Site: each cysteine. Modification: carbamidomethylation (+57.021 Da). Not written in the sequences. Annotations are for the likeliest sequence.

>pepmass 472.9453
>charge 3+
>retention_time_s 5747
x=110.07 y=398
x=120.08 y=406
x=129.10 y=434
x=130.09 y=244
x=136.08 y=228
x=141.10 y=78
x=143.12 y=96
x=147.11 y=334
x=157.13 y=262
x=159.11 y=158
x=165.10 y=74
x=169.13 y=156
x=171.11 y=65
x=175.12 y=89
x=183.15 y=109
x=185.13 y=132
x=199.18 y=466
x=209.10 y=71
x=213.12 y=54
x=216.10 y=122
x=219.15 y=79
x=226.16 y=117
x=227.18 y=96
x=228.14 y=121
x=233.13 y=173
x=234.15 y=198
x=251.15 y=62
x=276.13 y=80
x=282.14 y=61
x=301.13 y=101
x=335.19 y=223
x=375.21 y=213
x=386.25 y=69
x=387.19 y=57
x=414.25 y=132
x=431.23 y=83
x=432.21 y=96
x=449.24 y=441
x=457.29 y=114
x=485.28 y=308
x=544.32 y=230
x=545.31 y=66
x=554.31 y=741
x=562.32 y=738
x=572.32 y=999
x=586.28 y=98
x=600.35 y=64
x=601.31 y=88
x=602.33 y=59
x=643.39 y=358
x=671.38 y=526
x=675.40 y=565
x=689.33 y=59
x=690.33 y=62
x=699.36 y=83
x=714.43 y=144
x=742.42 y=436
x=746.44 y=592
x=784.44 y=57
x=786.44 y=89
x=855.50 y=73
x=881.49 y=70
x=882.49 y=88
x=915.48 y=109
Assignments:
- 129.10: y1-H2O
- 130.09: y1-NH3
- 143.12: int VA-CO
- 147.11: y1
- 157.13: int AL-CO
- 171.11: int VA
- 185.13: int AL
- 199.18: int LL-CO
- 216.10: int NT
- 227.18: int LL
- 228.14: int LN
- 234.15: y2
- 335.19: y3
- 386.25: a4
- 414.25: b4
- 431.23: y4-H2O
- 432.21: y4-NH3
- 449.24: y4
- 457.29: a5
- 485.28: b5
- 544.32: a6
- 554.31: b6-H2O
- 562.32: y5
- 572.32: b6
- 643.39: a7
- 671.38: b7
- 675.40: y6
- 714.43: a8
- 742.42: b8
- 746.44: y7
- 855.50: b9
Potential peptides:
#1 RVSAASVALLNTSK (99%)
PTMs: none
Monoisotopic mass: 1415.8096 Da
Backbone bonds with an ion: 10 of 13
From protein: Enhancer of polycomb homolog 2 (EPC2, Q52LR7)
Species: Homo sapiens
Stretches of unproven order: R1-A4

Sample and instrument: Sample: Homo sapiens. Conditions of this sample: strain: HEK293T; material: cells; method: Q Exactive, data-dependent MS/MS. Protease used: trypsin. Precursors were fragmented using HCD.